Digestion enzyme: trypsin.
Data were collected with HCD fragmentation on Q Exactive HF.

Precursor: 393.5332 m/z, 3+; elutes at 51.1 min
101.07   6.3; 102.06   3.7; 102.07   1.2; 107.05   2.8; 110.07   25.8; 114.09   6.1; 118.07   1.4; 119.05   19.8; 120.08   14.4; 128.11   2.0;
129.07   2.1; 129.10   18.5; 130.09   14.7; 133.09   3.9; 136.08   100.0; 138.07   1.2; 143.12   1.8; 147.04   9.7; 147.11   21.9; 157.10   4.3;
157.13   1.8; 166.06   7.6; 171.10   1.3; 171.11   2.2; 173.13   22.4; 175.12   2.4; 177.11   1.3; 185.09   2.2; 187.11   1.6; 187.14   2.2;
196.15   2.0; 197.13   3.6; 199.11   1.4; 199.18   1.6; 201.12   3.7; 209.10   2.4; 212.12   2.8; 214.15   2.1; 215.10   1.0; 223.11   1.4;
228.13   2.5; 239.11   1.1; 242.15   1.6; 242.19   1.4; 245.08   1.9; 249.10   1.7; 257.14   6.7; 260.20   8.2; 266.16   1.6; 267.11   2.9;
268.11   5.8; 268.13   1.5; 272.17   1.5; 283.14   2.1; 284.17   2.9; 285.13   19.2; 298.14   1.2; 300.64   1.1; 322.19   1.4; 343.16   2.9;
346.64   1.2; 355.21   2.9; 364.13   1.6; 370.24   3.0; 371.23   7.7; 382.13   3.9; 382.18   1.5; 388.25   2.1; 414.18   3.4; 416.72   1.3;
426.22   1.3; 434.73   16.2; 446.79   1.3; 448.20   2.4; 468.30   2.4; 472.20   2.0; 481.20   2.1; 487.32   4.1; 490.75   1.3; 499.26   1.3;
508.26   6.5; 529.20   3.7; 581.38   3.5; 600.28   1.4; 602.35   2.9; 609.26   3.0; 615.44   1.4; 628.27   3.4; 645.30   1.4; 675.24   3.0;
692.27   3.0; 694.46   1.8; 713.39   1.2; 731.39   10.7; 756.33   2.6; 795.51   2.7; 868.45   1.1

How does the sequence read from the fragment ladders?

The precursor ion (m/z 393.5332, charge 3+) has a neutral mass of 1177.578 Da.

y ions: C-terminus first, starting mass water plus a proton (19.018):
y1 147.11: +128.09 = K
y2 260.20: +113.09 = L/I
y3 388.25: +128.05 = Q
y4 487.32: +99.07 = V
y5 602.35: +115.03 = D
y6 731.39: +129.04 = E
y7 868.45: +137.06 = H
The last y ion falls 310.14 short of MH+, which corresponds to a mass that would fit F + Y

b ladder, read from the N-terminal end, beginning with a proton (1.007):
b 448.20: +447.19 = an open gap
b 692.27: +244.07 = a mass that would fit D + E, or M(+15.99) + P

From these steps alone: [310.14 Da]HEDVQLK. L is written for L/I.

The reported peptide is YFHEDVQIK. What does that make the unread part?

YF weighs 310.132, for the gap of 310.14.
The peptide's calculated mass is 1177.577 Da.

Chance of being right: 0.99
Assignments:
- 147.11: y1
- 260.20: y2
- 388.25: y3
- 487.32: y4
- 602.35: y5
- 731.39: y6
- 868.45: y7
- 434.73: y7^2+
- 508.26: y8^2+
- 448.20: b3
- 692.27: b5
- 346.64: b5^2+
- 129.10: y1-18
- 130.09: y1-17
- 242.19: y2-18
- 370.24: y3-18
- 371.23: y3-17
- 713.39: y6-18
- 426.22: y7-17^2+
- 499.26: y8-18^2+
- 283.14: a2
- 187.11: int(DV-28)
- 214.15: int(QI-28)
- 215.10: int(DV)
- 228.13: int(VQ)
- 239.11: int(HE-28)
- 242.15: int(QI)
- 245.08: int(ED)
- 249.10: int(HE-18)
- 257.14: int(FH-28)
- 267.11: int(HE)
- 285.13: int(FH)
- 343.16: int(DVQ)
- 364.13: int(HED-18)
- 382.13: int(HED)
- 414.18: int(FHE)
- 472.20: int(EDVQ)
- 481.20: int(HEDV)
- 529.20: int(FHED)
- 101.07: imm. Q
- 102.06: imm. E
- 110.07: imm. H
- 120.08: imm. F
- 136.08: imm. Y